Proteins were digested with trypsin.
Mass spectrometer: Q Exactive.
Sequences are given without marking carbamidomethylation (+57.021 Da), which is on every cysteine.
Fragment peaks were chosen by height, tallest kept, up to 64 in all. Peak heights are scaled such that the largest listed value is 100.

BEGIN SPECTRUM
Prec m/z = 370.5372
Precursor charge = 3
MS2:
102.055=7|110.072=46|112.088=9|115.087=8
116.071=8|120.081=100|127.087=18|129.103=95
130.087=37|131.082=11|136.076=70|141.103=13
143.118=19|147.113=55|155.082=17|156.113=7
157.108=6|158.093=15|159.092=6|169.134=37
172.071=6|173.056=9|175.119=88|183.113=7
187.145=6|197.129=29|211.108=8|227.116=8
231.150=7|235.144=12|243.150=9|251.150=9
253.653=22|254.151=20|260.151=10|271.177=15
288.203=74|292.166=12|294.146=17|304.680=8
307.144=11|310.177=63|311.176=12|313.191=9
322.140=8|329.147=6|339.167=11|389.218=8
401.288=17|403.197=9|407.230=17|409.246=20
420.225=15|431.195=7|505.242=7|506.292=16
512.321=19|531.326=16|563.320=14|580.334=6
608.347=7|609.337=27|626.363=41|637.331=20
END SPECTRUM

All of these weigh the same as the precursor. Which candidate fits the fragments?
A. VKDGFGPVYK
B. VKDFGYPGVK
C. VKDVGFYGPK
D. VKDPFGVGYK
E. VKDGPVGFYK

Choice A (VKDGFGPVYK).

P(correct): 0.99
Annotated peaks: 120.081 (immonium F); 129.103 (y1-H2O+); 136.076 (immonium Y); 310.177 (y2+); 147.113 (y1+); 130.087 (y1-NH3+); 253.653 (y4++); 409.246 (y3+); 254.151 (internal-GPV); 294.146 (b6-NH3++); 563.320 (y5+); 292.166 (y2-H2O+)